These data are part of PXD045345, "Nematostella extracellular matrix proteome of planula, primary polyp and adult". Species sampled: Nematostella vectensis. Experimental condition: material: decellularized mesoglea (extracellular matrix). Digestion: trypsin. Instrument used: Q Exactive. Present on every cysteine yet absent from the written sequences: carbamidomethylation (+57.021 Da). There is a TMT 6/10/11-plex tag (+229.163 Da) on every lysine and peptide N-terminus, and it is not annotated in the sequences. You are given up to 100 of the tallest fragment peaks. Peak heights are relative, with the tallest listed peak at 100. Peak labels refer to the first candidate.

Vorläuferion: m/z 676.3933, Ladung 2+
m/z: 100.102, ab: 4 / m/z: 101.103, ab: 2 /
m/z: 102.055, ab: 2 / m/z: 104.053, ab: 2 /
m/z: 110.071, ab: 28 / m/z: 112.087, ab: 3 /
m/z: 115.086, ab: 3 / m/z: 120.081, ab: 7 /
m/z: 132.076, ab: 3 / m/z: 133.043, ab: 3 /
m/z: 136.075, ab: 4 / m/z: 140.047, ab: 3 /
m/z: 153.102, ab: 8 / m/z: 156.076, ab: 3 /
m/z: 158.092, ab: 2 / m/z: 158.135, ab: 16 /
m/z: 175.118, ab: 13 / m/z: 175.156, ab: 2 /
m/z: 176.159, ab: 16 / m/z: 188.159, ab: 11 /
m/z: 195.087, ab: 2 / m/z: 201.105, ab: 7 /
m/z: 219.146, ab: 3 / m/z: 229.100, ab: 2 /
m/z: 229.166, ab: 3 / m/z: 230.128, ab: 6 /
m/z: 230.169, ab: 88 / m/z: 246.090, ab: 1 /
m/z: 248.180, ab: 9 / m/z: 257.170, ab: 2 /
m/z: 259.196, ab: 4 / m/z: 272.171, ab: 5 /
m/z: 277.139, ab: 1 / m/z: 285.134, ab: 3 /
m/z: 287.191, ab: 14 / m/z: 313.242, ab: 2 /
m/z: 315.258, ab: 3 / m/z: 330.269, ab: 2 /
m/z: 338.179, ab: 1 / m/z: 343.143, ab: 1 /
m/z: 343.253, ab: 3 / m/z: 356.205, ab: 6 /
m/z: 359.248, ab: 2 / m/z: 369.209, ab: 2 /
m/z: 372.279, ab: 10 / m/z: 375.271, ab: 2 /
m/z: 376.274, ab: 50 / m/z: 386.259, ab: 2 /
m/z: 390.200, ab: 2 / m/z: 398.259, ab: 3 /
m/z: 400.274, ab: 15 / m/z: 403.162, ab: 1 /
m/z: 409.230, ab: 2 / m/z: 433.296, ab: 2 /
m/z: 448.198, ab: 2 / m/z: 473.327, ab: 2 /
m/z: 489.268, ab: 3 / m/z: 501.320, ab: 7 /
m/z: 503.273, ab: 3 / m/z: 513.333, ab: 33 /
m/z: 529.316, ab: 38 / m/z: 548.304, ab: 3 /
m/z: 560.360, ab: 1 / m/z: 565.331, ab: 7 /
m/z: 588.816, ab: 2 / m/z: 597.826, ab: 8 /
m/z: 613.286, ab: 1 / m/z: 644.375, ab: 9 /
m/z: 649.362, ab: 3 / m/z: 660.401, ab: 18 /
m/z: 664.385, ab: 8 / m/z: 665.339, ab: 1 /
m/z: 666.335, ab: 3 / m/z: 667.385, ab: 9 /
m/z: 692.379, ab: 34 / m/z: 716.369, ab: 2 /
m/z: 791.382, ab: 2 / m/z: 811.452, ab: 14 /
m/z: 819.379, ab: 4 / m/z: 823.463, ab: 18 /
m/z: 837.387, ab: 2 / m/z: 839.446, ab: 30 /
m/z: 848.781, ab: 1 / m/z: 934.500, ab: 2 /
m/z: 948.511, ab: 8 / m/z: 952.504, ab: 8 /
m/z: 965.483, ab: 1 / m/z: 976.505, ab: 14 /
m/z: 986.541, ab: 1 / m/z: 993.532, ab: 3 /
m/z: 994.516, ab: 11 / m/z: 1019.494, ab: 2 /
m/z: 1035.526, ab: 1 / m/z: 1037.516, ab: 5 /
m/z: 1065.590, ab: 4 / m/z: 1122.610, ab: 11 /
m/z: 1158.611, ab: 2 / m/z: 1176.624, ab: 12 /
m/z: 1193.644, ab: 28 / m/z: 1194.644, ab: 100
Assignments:
- 376.274: y1 +K
- 513.333: y2 +H
- 660.401: y3 +F
- 823.463: y4 +Y
- 952.504: y5 +E
- 1065.590: y6 +L
- 287.191: b1 +G
- 400.274: b2 +L
- 529.316: b3 +E
- 692.379: b4 +Y
- 839.446: b5 +F
- 976.505: b6 +H
- 359.248: y1-17
- 934.500: y5-18
- 259.196: a1
- 372.279: a2
- 501.320: a3
- 664.385: a4
- 811.452: a5
- 948.511: a6
- 667.385: p-18^2
- 448.198: internal YFH
- 102.055: immonium E
- 110.071: immonium H
- 120.081: immonium F
- 136.075: immonium Y
- 230.169: intact tag
Shortlist:
1) GLEYFHK | firm, 99%
Modified residues: only the fixed ones
Formula: C59[13C]8H100N12[15N]2O15
Calculated monoisotopic mass: 1350.7702 Da
Mass error: +1.4 ppm
Bonds covered: 6 of 6
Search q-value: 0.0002
Taxon: Nematostella vectensis
Measured neutral mass: 1350.772 Da